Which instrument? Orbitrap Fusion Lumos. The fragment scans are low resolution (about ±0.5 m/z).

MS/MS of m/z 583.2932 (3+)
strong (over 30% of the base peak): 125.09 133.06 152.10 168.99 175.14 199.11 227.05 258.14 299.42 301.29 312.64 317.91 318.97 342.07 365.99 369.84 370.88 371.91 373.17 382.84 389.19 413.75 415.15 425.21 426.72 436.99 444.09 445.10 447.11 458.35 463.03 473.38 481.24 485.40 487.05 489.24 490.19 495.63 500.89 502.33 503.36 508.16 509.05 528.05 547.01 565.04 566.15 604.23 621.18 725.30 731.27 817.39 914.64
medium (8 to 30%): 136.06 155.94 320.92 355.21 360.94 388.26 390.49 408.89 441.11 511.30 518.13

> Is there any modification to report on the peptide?
Yes. On the peptide: phosphorylation on S4.

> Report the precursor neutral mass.
1746.858 Da [(m/z − 1.00728) × 3].

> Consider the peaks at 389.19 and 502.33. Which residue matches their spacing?
With a residue mass of 113.08, leucine or isoleucine (L/I) matches the gap of 113.14.

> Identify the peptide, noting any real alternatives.
GNAS(ph)PVLDPSDLILTR, 0.98

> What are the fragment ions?
175.14 -> y1, 389.19 -> y3, 408.89 -> b8-H2O²⁺, 502.33 -> y4, 518.13 -> b11-H3PO4²⁺, 817.39 -> y7, 914.64 -> y8

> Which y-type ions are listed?
y1, y3, y4, y7 and y8.

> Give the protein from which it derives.
GPN-loop GTPase 1 (Gpn1, Q8VCE2), residues 311 to 326.